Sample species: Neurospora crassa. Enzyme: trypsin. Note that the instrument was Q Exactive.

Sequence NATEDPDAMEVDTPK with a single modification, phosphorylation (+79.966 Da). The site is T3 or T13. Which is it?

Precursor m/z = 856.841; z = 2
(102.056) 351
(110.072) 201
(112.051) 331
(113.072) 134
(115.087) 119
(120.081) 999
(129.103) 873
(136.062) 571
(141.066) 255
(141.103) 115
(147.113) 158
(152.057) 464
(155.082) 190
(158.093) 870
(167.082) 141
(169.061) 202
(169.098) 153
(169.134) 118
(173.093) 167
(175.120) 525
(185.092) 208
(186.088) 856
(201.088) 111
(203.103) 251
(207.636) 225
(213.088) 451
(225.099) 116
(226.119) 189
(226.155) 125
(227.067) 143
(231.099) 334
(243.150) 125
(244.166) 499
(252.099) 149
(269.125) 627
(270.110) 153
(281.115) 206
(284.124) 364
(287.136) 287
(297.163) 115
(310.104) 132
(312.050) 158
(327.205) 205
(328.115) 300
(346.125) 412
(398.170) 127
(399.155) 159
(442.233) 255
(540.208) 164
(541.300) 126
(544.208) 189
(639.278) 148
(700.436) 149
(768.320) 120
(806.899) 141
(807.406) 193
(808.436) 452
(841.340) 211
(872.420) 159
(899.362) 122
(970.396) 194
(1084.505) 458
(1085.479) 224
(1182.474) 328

Site: T13. Peptide: NATEDPDAMEVDT[Phospho]PK. b3 at 287.136, y8 at 970.396 and y10 at 1182.474: consistent with T13, not with T3.

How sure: secure
Peak assignments: immonium E at 102.056, y1-H2O at 129.103, y1 at 147.113, a2 at 158.093, b2-NH3 at 169.061, b2 at 186.088, y2-H2O at 226.155, y2 at 244.166, b3-H2O at 269.125, b3-NH3 at 270.110, internal PDA at 284.124, b3 at 287.136, y3-H3PO4 at 327.205, internal DPD at 328.115, internal TED at 346.125, b4-H2O at 398.170, b4-NH3 at 399.155, y4-H3PO4 at 442.233, y4 at 540.208, y5-H3PO4 at 541.300, internal PDAME at 544.208, y5 at 639.278, y6 at 768.320, y8-H3PO4 at 872.420, y7 at 899.362, y8 at 970.396, y10-H3PO4 at 1084.505, y10 at 1182.474